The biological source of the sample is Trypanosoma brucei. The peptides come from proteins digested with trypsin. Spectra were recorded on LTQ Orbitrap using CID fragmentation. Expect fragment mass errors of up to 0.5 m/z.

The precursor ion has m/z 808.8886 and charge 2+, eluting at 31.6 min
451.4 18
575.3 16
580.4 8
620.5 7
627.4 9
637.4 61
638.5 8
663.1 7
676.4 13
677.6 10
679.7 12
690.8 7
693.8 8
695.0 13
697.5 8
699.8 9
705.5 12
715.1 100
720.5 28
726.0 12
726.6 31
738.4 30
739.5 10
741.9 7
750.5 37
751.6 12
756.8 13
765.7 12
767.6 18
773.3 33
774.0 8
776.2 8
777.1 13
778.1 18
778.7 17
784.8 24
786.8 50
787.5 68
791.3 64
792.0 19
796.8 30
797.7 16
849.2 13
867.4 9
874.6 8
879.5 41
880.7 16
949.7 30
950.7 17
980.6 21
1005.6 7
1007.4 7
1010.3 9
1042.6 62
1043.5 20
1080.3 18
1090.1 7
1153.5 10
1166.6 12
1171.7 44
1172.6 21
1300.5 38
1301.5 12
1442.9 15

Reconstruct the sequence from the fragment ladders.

Precursor: m/z 808.8886; charge: 2+; neutral mass: 1615.763 Da.

y series, read from the C-terminus, beginning at water plus a proton (19.018):
y(n) 451.4: +432.4 = a gap, left open
y(n) 580.4: +129.0 = E
y(n) 637.4: +57.0 = G
y(n) 750.5: +113.1 = L/I
y(n) 879.5: +129.0 = E
y(n) 1042.6: +163.1 = Y
y(n) 1171.7: +129.1 = E
y(n) 1300.5: +128.8 = E
Taking the last y ion from MH+ leaves 316.3 = a gap that may be C(+57.02) + R (this step gives no order)

b ions read from the N-terminal end; the starting point is a proton (1.007):
b(n) 575.3: +574.3 = a gap, left open
b(n) 738.4: +163.1 = Y
b(n) 867.4: +129.0 = E
b(n) 980.6: +113.2 = L/I
b(n) 1166.6: +186.0 = a gap that may be W, or A + D, or E + G, or S + V (this step gives no order)
b(n) 1442.9: +276.3 = a gap that may be E + F, or E + M(+15.99), or L/I + Y (this step gives no order)
What is left from the last b ion to MH+ less water: 155.9 = R

Partial sequence: [316.3 Da]EEYELGE[276.3 Da]R. I and L are not distinguished.

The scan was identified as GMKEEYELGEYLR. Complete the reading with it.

316.3 Da is GMK, whose residues add up to 316.157.
276.3 Da is YL, whose residues add up to 276.147.
The peptide's calculated mass is 1615.755 Da.

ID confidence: 99%
Fragment ions:
451.4: y3
580.4: y4
637.4: y5
750.5: y6
879.5: y7
1042.6: y8
1171.7: y9
1300.5: y10
715.1: y11(2+)
575.3: b5
738.4: b6
867.4: b7
980.6: b8
1166.6: b10
1442.9: b12
620.5: y5-NH3
720.5: b6-H2O
638.5: y5 13C
739.5: b6 13C
751.6: y6 13C
880.7: y7 13C
1043.5: y8 13C
1172.6: y9 13C
1301.5: y10 13C